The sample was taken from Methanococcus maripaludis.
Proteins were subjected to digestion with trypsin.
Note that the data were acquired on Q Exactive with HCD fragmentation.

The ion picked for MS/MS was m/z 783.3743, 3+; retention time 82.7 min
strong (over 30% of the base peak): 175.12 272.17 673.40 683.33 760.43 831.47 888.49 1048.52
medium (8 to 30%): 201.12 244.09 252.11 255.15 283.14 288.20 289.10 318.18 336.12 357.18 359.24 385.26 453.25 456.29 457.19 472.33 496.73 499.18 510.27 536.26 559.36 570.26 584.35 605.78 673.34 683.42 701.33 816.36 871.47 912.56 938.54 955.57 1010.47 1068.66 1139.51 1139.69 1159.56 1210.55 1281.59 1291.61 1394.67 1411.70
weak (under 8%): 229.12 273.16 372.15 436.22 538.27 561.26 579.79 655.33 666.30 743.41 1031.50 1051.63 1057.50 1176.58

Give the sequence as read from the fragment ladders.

Precursor at m/z 783.3743 and 3+, hence neutral mass 2347.101 Da.

y series (read from the C-terminus; start 19.018, water plus a proton):
y1 175.12: +156.10 = R
y2 288.20: +113.08 = L/I
y3 359.24: +71.04 = A
y4 472.33: +113.09 = L/I
y5 559.36: +87.03 = S
y6 673.40: +114.04 = N
y7 760.43: +87.03 = S
y8 831.47: +71.04 = A
y9 888.49: +57.02 = G
y10 1048.52: +160.03 = C(+57.02)
y11 1176.58: +128.06 = Q
y12 1291.61: +115.03 = D
Difference between MH+ and the last y ion: 1056.50 = an unassigned stretch

Stepping through the b ions from the N-terminus, beginning from a proton (1.007):
b? 318.18: +317.17 = an unassigned stretch
b? 538.27: +220.09 = a gap that may be G + Y (this step gives no order)
b? 701.33: +163.06 = Y
b? 816.36: +115.03 = D
b? 1057.50: +241.14 = a gap that may be L/I + Q (this step gives no order)

That gives {317.17}{220.09}YD{241.14}DQC(+57.02)GASNSLALR; these steps do not settle the rest. I and L are not distinguished.

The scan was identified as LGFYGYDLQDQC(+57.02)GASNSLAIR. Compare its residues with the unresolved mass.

Gap 317.17 -> LGF (317.174)
Gap 220.09 -> YG (220.085)
Gap 241.14 -> LQ (241.143)
Whole peptide: calculated 2347.090 Da, measured 2347.101.

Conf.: confident
Fragment assignments: {"175.12": "y1", "201.12": "internal SL", "229.12": "internal DL", "244.09": "internal QD", "288.20": "y2", "289.10": "internal QC(+57.02)", "318.18": "b3", "336.12": "internal GYD", "357.18": "internal DLQ", "359.24": "y3", "372.15": "internal QDQ", "472.33": "y4", "499.18": "internal YGYD", "510.27": "a5", "538.27": "b5", "559.36": "y5", "579.79": "y11-H2O++", "673.34": "a6", "673.40": "y6", "683.33": "b6-H2O", "701.33": "b6", "743.41": "y7-NH3", "760.43": "y7", "816.36": "b7", "831.47": "y8", "871.47": "y9-NH3", "888.49": "y9", "1031.50": "y10-NH3", "1048.52": "y10", "1057.50": "b9", "1159.56": "y11-NH3", "1176.58": "y11", "1291.61": "y12"}